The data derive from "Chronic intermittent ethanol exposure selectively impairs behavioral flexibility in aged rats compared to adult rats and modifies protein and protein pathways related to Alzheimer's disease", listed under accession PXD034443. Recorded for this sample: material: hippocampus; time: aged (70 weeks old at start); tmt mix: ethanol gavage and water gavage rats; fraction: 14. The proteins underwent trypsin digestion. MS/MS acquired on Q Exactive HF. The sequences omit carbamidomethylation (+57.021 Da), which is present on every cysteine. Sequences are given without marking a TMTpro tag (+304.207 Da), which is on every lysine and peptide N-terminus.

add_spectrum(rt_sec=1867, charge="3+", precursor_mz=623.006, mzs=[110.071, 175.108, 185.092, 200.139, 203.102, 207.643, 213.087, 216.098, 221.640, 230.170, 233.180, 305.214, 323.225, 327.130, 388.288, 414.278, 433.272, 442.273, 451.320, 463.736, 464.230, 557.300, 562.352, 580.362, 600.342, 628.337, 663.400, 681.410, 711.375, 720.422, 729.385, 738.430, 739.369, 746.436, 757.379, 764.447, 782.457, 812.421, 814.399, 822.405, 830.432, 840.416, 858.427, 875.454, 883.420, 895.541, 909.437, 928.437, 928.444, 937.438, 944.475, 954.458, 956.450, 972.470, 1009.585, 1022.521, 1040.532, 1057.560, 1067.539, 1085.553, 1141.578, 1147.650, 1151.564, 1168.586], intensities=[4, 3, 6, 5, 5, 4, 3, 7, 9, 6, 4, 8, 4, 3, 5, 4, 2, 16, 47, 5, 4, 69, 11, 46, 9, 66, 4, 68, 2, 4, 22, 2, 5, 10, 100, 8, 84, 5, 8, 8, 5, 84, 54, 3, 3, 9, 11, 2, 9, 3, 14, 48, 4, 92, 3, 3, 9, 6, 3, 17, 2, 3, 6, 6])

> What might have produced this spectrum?
HDAETNITTEK, 99%

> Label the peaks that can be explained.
[(757.379, "b4"), (972.470, "b6"), (840.416, "b5-H2O"), (782.457, "y4"), (557.300, "b2"), (681.410, "y3"), (628.337, "b3"), (858.427, "b5"), (954.458, "b6-H2O"), (451.320, "y1"), (580.362, "y2"), (729.385, "a4"), (1085.553, "b7"), (442.273, "b1"), (944.475, "a6"), (562.352, "y2-H2O"), (600.342, "a3"), (221.640, "b1++"), (895.541, "y5"), (305.214, "tag ion"), (764.447, "y4-H2O"), (216.098, "TN internal"), (1168.586, "b8-H2O"), (185.092, "TT-H2O internal"), (1057.560, "a7"), (203.102, "TT internal"), (830.432, "a5"), (739.369, "b4-H2O"), (663.400, "y3-H2O"), (414.278, "a1"), (110.071, "imm. H"), (175.108, "TT-CO internal"), (1009.585, "y6"), (1067.539, "b7-H2O")]